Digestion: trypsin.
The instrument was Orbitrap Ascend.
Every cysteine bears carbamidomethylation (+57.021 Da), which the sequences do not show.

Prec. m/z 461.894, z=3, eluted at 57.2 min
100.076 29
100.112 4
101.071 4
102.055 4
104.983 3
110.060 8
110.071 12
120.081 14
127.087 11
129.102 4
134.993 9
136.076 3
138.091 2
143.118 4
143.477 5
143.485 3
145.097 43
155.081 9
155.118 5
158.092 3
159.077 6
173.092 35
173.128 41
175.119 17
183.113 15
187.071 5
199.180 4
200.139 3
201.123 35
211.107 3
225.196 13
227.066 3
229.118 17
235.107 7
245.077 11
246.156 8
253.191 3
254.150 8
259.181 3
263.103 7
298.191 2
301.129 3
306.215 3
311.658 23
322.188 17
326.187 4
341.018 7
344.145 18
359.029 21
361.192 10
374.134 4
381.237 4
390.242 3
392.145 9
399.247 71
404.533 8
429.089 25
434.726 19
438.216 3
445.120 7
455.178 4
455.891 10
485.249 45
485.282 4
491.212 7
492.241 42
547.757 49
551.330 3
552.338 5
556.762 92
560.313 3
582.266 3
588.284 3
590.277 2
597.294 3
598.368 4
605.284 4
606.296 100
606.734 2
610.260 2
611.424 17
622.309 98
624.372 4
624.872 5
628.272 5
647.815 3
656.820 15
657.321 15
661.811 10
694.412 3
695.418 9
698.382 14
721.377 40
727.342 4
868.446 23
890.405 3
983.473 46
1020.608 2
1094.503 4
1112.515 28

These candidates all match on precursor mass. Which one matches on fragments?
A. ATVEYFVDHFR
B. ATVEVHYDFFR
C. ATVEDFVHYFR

Choose C, ATVEDFVHYFR. Count of matched b and y ions: 10 for A, 10 for B and 17 for C.

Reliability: 99%
Peak assignments: {"175.119": "y1 +R", "322.188": "y2 +F", "485.249": "y3 +Y", "622.309": "y4 +H", "311.658": "y4²⁺", "721.377": "y5 +V", "361.192": "y5²⁺", "868.446": "y6 +F", "434.726": "y6²⁺", "983.473": "y7 +D", "492.241": "y7²⁺", "1112.515": "y8 +E", "556.762": "y8²⁺", "606.296": "y9²⁺ +V", "404.533": "y9³⁺", "656.820": "y10²⁺ +T", "438.216": "y10³⁺", "173.092": "b2 +AT", "605.284": "b10²⁺", "158.092": "y1-NH3", "1094.503": "y8-H2O", "547.757": "y8-H2O²⁺", "597.294": "y9-H2O²⁺", "647.815": "y10-H2O²⁺", "155.081": "b2-H2O", "254.150": "b3-H2O", "145.097": "a2", "455.891": "prec-H2O³⁺", "173.128": "int. TV-CO", "183.113": "int. TV-H2O", "201.123": "int. TV", "211.107": "int. VE-H2O", "227.066": "int. ED-H2O", "229.118": "int. VE", "235.107": "int. DF-CO", "245.077": "int. ED", "263.103": "int. DF", "301.129": "int. HY", "344.145": "int. VED", "374.134": "int. EDF-H2O", "392.145": "int. EDF", "491.212": "int. VEDF", "102.055": "imm. E", "110.071": "imm. H", "120.081": "imm. F", "136.076": "imm. Y", "657.321": "y10²⁺ M+1"}